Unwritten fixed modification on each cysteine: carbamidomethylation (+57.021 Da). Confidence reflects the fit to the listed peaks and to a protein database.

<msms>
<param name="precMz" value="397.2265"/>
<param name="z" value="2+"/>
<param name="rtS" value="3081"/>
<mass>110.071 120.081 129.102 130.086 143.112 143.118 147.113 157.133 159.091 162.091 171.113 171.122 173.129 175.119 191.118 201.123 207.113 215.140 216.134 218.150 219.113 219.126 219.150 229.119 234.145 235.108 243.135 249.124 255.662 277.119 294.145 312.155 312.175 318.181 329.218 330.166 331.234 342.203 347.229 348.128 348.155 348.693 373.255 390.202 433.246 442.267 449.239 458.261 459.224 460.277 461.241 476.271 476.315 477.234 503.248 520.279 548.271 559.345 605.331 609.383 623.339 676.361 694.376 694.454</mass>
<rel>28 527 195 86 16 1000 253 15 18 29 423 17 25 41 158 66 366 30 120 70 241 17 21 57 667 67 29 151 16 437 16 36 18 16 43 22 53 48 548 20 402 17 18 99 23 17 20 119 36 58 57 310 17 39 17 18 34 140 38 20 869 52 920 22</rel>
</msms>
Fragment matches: 120.081 -> Imm-F | 129.102 -> y1-H2O | 130.086 -> y1-NH3 | 143.118 -> a2 | 147.113 -> y1 | 171.113 -> b2 | 173.129 -> int(LS-CO) | 191.118 -> int(AF-CO) | 201.123 -> int(LS) | 215.140 -> int(EL-CO) | 216.134 -> y2-H2O | 219.113 -> int(AF) | 234.145 -> y2 | 243.135 -> int(EL) | 249.124 -> int(FE-CO) | 277.119 -> int(FE) | 312.155 -> int(ELS-H2O) | 312.175 -> y5^2+ | 318.181 -> b3 | 329.218 -> y3-H2O | 330.166 -> int(ELS) | 347.229 -> y3 | 348.155 -> int(AFE) | 390.202 -> int(FEL) | 458.261 -> y4-H2O | 461.241 -> int(AFEL) | 476.271 -> y4 | 477.234 -> int(FELS) | 605.331 -> y5-H2O | 623.339 -> y5 | 676.361 -> y6-H2O | 694.376 -> y6
Top candidate: VAFELSK (99%)
Mass error: +0.4 ppm; Share of listed intensity explained: 85%; Organism: Dehalobacter restrictus; Measured neutral mass: 792.438 Da; Order not fixed by the main ion series: none

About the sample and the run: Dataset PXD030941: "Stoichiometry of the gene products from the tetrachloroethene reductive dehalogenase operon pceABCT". The sample material stems from Dehalobacter restrictus. The digestion used trypsin. Spectra were recorded on Orbitrap Exploris 480 using HCD fragmentation.